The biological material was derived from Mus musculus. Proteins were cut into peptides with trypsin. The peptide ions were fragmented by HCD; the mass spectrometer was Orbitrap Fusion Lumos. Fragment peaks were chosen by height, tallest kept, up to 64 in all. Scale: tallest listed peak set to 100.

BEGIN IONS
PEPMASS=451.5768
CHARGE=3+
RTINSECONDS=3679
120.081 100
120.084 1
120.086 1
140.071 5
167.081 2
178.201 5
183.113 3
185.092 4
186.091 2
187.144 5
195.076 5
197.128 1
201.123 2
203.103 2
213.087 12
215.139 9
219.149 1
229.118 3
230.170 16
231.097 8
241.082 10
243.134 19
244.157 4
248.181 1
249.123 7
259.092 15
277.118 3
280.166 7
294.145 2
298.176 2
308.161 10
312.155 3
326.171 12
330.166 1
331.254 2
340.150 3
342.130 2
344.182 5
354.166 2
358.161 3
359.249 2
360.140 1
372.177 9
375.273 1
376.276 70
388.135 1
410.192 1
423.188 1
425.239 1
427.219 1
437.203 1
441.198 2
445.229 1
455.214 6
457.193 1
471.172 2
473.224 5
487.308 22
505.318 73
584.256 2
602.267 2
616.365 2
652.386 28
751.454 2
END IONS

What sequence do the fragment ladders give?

Precursor record: m/z 451.5768 | charge 3+ | neutral mass 1351.709 Da.

We read the y series from the C-terminus, starting from water plus a proton (19.018):
y1 376.276: +357.258 = K(+229.16)
y2 505.318: +129.042 = E
y3 652.386: +147.068 = F
y4 751.454: +99.068 = V
From the last y ion up to MH+: 601.26 = a gap of unknown composition

b ions in order from the N-terminus, measured from a proton (1.007):
b2 231.097: +230.090 = a gap that could be E + T, or M + V
b3 344.182: +113.085 = L/I
b4 473.224: +129.042 = E
b5 602.267: +129.043 = E

From these steps alone: [230.090]LEEVFEK[+229.1629]. L stands for leucine or isoleucine, which have the same mass.

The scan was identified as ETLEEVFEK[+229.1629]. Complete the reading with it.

ET weighs 230.090, for the gap of 230.090.
Calculated mass 1351.707 Da; observed 1351.709 Da.

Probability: 0.99
Fragment ions: imm F = 120.081 | y_2+ = 505.318 | y_1+ = 376.276 | y_3+ = 652.386 | y_2-H2O+ = 487.308 | int(LE) = 243.134 | cleaved tag = 230.170 | int(EE) = 259.092 | b_2-H2O+ = 213.087 | b_3-H2O+ = 326.171 | int(EE-H2O) = 241.082 | int(LEE) = 372.177 | int(TL) = 215.139 | b_2+ = 231.097 | int(FE-CO) = 249.123 | b_4-H2O+ = 455.214 | b_4+ = 473.224 | int(TL-CO) = 187.144 | b_3+ = 344.182 | y_2-H2O++ = 244.157 | int(EEV-H2O) = 340.150 | int(EV) = 229.118 | int(FE) = 277.118 | int(EEV) = 358.161 | int(EV-CO) = 201.123 | a_2+ = 203.103 | b_5+ = 602.267 | int(LEE-H2O) = 354.166 | y_4+ = 751.454 | b_5-H2O+ = 584.256 | y_1-NH3+ = 359.249 | int(TL-H2O) = 197.128 | a_4+ = 445.229